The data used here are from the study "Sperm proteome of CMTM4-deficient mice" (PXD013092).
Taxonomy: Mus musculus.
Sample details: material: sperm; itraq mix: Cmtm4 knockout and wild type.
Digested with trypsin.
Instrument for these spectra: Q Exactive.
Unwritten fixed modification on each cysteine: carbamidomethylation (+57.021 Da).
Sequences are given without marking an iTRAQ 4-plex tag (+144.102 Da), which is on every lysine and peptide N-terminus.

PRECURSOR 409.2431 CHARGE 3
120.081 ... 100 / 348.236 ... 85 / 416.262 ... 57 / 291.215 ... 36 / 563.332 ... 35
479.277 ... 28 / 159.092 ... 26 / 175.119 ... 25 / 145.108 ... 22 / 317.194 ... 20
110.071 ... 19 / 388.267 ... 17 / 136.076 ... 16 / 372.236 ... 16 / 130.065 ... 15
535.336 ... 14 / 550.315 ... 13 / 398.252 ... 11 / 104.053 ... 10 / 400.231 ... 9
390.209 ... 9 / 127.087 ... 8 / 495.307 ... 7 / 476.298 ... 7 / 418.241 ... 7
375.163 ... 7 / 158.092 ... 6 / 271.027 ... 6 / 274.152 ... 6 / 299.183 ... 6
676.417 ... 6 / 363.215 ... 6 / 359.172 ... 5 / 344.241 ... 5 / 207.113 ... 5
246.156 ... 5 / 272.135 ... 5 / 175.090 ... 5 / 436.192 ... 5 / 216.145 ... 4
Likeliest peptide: ATVFLAMGK - 99%
Mods: only the fixed ones | Theoretical neutral mass: 1224.7144 Da | Explained intensity: 67% | Organism: Mus musculus | Stretches of unproven order: none
Annotation:
291.215,y1+
348.236,y2+
479.277,y3+
550.315,y4+
216.145,b1+
317.194,b2+
416.262,b3+
563.332,b4+
676.417,b5+
299.183,b2-H2O+
398.252,b3-H2O+
388.267,a3+
535.336,a4+
104.053,immonium M
120.081,immonium F
145.108,whole tag